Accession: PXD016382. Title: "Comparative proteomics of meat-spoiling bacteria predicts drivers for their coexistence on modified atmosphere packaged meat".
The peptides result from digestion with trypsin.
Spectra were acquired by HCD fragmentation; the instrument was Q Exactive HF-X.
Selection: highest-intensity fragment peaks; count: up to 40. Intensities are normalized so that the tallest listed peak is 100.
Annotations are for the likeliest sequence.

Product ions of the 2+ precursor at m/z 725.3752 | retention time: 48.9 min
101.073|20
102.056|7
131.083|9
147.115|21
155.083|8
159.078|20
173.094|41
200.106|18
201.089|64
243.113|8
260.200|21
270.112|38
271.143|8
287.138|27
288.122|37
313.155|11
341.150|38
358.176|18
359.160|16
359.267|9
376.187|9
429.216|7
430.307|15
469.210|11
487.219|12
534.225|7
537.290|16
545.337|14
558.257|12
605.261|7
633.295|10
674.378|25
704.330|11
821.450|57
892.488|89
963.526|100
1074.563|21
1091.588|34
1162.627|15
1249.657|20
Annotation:
147.12  y1
260.20  y2
359.27  y3
430.31  y4
545.34  y5
674.38  y6
821.45  y7
892.49  y8
963.53  y9
1091.59  y10
1162.63  y11
1249.66  y12
201.09  b2
288.12  b3
359.16  b4
487.22  b5
558.26  b6
1074.56  y10-NH3
537.29  y10-H2O²⁺
270.11  b3-H2O
341.15  b4-H2O
469.21  b5-H2O
173.09  a2
131.08  internal-SA-CO
159.08  internal-SA
200.11  internal-AQ
271.14  internal-AQA
287.14  internal-SAQ
358.18  internal-SAQA
101.07  imm(Q)
102.06  imm(E)
Assignment: AESAQAAFEDAVIK
How sure: firm
Chemical formula: C63H100N16O23 | Error: +14.6 ppm | Cleavages seen: 12 of 13 | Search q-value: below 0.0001 | Stretches of unproven order: A1-E2